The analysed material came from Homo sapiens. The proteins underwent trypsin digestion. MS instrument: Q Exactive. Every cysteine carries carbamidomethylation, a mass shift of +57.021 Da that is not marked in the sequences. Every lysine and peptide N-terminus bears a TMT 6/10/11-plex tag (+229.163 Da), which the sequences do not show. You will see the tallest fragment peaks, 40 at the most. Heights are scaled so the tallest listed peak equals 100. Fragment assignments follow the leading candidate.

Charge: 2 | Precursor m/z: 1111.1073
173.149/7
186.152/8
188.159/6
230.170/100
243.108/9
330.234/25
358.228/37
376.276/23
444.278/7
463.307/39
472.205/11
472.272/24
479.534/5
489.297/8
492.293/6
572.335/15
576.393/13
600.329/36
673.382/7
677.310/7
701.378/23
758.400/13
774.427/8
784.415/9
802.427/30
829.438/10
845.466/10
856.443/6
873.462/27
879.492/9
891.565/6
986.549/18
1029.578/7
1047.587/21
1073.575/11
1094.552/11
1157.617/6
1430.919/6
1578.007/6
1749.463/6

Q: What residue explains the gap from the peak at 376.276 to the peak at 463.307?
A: Observed 87.031, residue mass 87.032, matched to serine (S).

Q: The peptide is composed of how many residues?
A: The peptide has 17 residues.

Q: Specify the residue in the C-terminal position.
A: Lysine (K)

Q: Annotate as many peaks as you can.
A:
mz,ion
376.276,y1
463.307,y2
576.393,y3
879.492,y6
1047.587,y8
358.228,b1
472.272,b2
600.329,b3
701.378,b4
802.427,b5
873.462,b6
986.549,b7
1073.575,b8
1029.578,y8-H2O
784.415,b5-H2O
856.443,b6-NH3
330.234,a1
444.278,a2
572.335,a3
673.382,a4
774.427,a5
845.466,a6
243.108,internal NQ
472.205,internal PASSE
230.170,intact tag

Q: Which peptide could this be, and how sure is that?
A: QNQTTAISTPASSEISK
Confidence: confident, 99%

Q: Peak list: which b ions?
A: b1, b2, b3, b4, b5, b6, b7 and b8.